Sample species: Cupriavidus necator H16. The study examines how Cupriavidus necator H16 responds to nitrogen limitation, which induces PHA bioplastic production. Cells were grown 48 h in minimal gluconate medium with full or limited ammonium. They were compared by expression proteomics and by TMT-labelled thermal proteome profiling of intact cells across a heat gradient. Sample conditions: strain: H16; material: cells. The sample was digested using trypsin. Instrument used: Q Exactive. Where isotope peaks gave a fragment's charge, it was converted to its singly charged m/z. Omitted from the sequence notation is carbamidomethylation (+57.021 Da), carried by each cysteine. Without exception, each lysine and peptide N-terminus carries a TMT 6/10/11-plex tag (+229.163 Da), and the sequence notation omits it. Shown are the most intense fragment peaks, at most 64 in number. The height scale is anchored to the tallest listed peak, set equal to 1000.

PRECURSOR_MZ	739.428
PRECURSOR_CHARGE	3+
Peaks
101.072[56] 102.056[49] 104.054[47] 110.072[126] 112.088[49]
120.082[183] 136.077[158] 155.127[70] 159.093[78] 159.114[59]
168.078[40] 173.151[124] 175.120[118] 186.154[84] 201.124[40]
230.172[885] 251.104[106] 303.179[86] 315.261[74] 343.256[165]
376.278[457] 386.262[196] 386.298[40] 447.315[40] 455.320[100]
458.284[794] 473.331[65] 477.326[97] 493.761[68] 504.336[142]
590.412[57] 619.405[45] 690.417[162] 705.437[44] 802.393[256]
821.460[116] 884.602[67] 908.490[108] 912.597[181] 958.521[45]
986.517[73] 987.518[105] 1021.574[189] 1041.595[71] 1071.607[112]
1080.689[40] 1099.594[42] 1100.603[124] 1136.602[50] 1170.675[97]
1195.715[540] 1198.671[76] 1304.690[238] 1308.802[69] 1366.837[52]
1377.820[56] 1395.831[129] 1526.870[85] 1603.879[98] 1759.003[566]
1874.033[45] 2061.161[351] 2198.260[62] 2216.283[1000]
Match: LDPKPADLSMWQK - 99%
Mods: only the fixed ones
Elemental formula: C93[13C]12H169N20[15N]3O26S
Theoretical neutral mass: 2215.2643 Da
Share of listed intensity explained: 65%
Bond coverage: 10 of 12
Protein match: CTP synthase (pyrG, Q0KCE5)
Protein positions: 270-282
Taxon: Cupriavidus necator
Order taken from the database: P3-K4, P5-A6
Annotation: 2216.28 precursor, 230.17 intact tag, 458.28 b2, 1759.00 y11, 1195.72 b7, 376.28 y1, 1304.69 y9, 1021.57 y6, 912.60 b4, 343.26 b1, 690.42 y3, 504.34 y2, 1395.83 b9, 821.46 y4, 908.49 y5, 455.32 int(PK), 1526.87 b10, 159.09 imm W, 315.26 a1, 1308.80 b8, 884.60 a4, 101.07 imm Q, 1377.82 b9-H2O, 1136.60 y7, 104.05 imm M, 1874.03 y12, 1080.69 b6, 201.12 int(LS)